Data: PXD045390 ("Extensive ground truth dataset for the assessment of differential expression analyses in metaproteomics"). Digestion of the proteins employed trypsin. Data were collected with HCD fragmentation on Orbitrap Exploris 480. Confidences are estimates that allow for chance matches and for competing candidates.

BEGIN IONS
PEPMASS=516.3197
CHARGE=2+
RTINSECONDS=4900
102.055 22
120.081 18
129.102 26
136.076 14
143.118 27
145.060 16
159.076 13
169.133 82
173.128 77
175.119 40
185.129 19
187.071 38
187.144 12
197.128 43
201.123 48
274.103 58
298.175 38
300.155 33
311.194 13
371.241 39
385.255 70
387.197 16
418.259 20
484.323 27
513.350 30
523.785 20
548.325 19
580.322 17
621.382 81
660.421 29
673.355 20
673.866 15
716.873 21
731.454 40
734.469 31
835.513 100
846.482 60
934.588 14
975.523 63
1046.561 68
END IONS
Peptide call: PVTIHIPVR [0.99]
PTMs: none; Chemical formula: C48H82N14O11; Calculated mass: 1030.6287 Da; Error: -3.8 ppm; Neutral mass: 1030.625 Da; Cleavage: one end was not made by the enzyme; Residues whose order the peaks leave open: P7-V8
Peak assignments: 169.133 [a2] | 175.119 [y1] | 197.128 [b2] | 298.175 [b3] | 311.194 [y5++] | 371.241 [y3] | 418.259 [y7++] | 484.323 [y4] | 621.382 [y5] | 734.469 [y6] | 835.513 [y7] | 934.588 [y8]